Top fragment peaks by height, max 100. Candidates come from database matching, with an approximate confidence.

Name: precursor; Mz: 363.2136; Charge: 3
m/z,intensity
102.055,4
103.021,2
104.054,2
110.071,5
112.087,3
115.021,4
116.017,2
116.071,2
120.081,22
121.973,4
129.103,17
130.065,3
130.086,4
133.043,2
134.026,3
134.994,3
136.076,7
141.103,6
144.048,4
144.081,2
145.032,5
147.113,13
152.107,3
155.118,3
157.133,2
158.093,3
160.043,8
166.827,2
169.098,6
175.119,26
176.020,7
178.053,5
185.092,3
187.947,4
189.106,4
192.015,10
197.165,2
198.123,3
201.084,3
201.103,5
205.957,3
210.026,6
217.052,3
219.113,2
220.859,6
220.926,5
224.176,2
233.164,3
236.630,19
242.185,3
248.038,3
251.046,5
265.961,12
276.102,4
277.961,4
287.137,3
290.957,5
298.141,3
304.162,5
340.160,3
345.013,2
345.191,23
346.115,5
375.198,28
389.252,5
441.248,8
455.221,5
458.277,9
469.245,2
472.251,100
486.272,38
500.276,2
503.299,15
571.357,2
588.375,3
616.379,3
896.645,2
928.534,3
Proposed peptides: {"KLFNIPAER": "99%"}
Matched intensity: 52%
Fragment matches: 102.055 = immonium E; 112.087 = immonium R-NH3; 120.081 = immonium F; 141.103 = internal PA-CO; 158.093 = y1-NH3; 169.098 = internal PA; 175.119 = y1; 224.176 = b2-H2O; 236.630 = y4^2; 242.185 = b2; 287.137 = y2-NH3; 298.141 = internal PAE; 304.162 = y2; 375.198 = y3; 389.252 = b3; 455.221 = y4-NH3; 472.251 = y4; 486.272 = b4-NH3; 503.299 = b4; 616.379 = b5

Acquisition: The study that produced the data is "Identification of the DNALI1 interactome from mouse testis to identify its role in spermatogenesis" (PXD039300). The sample under study is from Mus musculus. Sample conditions: material: testis; genotype: Dnali1 knockout; treatment: anti-DNALI1 immunoprecipitation; extract: anti-DNALI1 immunoprecipitate; method: Orbitrap Fusion HCD DDA. The protein sample was treated with trypsin for digestion. The peak lists were processed by MaxQuant, which moves fragments of known charge to their 1+ m/z.